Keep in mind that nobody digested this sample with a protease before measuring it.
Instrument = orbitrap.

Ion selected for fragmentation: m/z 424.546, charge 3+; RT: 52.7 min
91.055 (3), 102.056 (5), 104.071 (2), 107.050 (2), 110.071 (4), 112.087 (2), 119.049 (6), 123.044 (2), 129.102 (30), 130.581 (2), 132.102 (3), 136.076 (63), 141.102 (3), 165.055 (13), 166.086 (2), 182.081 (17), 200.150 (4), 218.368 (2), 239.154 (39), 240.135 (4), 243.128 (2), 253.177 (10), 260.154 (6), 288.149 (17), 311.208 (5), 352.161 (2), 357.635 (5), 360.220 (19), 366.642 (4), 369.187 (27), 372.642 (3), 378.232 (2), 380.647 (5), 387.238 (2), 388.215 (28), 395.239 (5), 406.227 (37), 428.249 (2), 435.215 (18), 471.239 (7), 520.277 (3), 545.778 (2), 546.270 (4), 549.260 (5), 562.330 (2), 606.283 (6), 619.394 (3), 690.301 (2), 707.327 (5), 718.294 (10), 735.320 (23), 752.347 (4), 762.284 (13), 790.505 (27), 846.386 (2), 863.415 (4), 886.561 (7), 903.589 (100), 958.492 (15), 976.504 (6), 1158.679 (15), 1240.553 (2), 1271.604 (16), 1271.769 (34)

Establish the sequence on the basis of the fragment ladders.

Precursor neutral mass is 1270.616 Da (m/z 424.546, charge state 3+).

b ions read from the N-terminal end; the starting point is a proton (1.007):
b2 288.149: +287.142 = perhaps M + R, or T + W (order unknown)
b3 435.215: +147.066 = F
b4 549.260: +114.045 = N
b5 606.283: +57.023 = G
b6 735.320: +129.037 = E
b7 863.415: +128.095 = K
b8 976.504: +113.089 = L/I
From the final b ion to the full peptide (MH+, water subtracted): 277.11 = perhaps N + Y (order unknown)

Reading, N- to C-terminus: [287.142]FNGEKL[277.11] (unresolved stretches are given as masses). L stands for leucine or isoleucine, which have the same mass.

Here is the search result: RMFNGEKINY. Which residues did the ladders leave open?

RM accounts for the 287.142 gap (calc. 287.142).
NY accounts for the 277.11 gap (calc. 277.106).
Calculated mass 1270.613 Da; observed 1270.616 Da.

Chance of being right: 0.99
Fragment matches:
- 102.056: Imm-E
- 112.087: Imm-R-NH3
- 136.076: Imm-Y
- 182.081: y1
- 260.154: a2
- 288.149: b2
- 428.249: internal GEKI
- 435.215: b3
- 520.277: y4-NH3
- 545.778: b9²⁺
- 549.260: b4
- 606.283: b5
- 707.327: a6
- 718.294: b6-NH3
- 735.320: b6
- 846.386: b7-NH3
- 863.415: b7
- 958.492: b8-H2O
- 976.504: b8